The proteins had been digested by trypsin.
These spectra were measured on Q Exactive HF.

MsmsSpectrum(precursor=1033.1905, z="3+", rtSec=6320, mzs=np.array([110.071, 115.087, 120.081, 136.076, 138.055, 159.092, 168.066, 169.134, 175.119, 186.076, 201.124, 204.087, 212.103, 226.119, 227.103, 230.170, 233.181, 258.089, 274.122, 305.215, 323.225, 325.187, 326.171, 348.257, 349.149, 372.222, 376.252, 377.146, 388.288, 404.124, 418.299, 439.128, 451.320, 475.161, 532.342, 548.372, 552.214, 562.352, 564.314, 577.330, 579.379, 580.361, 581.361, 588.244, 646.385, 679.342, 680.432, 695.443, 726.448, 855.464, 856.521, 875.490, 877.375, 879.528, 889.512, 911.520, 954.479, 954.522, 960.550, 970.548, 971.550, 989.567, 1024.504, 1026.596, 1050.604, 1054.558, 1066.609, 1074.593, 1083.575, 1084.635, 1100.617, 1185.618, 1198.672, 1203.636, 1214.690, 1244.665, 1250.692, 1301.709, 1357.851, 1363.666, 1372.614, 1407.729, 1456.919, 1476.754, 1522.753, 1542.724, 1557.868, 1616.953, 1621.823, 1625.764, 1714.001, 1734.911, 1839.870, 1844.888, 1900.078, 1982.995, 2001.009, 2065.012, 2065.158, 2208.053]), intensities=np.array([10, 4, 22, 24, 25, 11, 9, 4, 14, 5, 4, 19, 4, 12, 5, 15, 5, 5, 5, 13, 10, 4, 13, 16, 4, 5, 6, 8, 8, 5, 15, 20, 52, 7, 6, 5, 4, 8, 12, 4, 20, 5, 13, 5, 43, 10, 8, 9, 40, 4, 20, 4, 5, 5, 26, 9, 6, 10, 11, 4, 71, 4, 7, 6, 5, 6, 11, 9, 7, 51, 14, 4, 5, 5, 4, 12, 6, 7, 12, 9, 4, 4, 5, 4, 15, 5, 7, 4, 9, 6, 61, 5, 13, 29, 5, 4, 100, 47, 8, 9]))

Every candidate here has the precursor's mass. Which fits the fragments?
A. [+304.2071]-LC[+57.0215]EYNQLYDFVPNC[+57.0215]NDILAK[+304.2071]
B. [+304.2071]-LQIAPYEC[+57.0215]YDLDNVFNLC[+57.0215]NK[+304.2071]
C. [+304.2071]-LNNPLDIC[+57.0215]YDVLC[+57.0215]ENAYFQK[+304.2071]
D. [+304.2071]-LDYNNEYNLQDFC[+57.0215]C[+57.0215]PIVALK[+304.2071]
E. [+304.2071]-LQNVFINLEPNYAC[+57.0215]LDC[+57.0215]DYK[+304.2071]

Option: C; peptide: [+304.2071]-LNNPLDIC[+57.0215]YDVLC[+57.0215]ENAYFQK[+304.2071].

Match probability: 99%
Labelled peaks: {"120.081": "imm. F", "136.076": "imm. Y", "305.215": "whole tag", "325.187": "int. NPL", "326.171": "int. PLD", "349.149": "int. NAY", "404.124": "int. C[+57.0215]EN", "418.299": "b1", "439.128": "int. C[+57.0215]YD", "451.320": "y1", "475.161": "int. C[+57.0215]ENA", "532.342": "b2", "552.214": "int. DIC[+57.0215]Y", "562.352": "y2-NH3", "579.379": "y2", "646.385": "b3", "726.448": "y3", "856.521": "b5", "889.512": "y4", "954.522": "b6-NH3", "960.550": "y5", "971.550": "b6", "1074.593": "y6", "1084.635": "b7", "1185.618": "y7-H2O", "1203.636": "y7", "1244.665": "b8", "1363.666": "y8", "1407.729": "b9", "1476.754": "y9", "1522.753": "b10", "1621.823": "b11", "1734.911": "b12"}